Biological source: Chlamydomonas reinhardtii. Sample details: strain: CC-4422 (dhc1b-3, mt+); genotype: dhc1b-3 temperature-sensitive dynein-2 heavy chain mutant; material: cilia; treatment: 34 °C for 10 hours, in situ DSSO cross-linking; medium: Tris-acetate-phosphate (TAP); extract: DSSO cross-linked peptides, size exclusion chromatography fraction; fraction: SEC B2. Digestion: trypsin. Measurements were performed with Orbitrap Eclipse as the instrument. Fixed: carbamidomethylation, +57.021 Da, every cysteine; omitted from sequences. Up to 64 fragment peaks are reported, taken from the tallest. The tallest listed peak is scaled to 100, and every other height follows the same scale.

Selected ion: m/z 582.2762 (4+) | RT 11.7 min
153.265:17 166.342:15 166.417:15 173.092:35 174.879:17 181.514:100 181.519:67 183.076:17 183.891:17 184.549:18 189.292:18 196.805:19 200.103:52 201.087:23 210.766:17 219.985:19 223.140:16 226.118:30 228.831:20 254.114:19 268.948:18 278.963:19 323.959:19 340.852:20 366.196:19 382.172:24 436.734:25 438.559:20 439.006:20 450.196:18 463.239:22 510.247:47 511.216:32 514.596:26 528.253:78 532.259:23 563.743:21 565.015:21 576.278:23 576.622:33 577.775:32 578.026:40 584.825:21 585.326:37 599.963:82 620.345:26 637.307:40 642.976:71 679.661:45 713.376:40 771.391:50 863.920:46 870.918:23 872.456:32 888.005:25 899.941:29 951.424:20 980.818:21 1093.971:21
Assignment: EAAQEADADGEAPKAPAKNESAR [fairly confident, 90%]
PTMs: none
Precursor mass error: -3.3 ppm
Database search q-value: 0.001
Source protein: Uncharacterized protein (CHLRE_14g632350v5, A0A2K3CYS9)
Measured neutral mass: 2325.076 Da
Order not shown by the fragments: E1-A2, A3-Q4, D7-D9, G10-E11, P13-A15, P16-K18, N19-R23
Ion assignments: y5 = 576.278 | y8 = 872.456 | y8++ = 436.734 | y11++ = 584.825 | y12++ = 620.345 | y14++ = 713.376 | y17++ = 863.920 | y18+++ = 599.963 | y19+++ = 642.976 | y21++++ = 532.259 | b2 = 201.087 | b2-H2O = 183.076 | b3-H2O = 254.114 | b4-H2O = 382.172 | b5-H2O = 511.216 | a2 = 173.092 | precursor-H2O++++ = 577.775 | precursor-NH3++++ = 578.026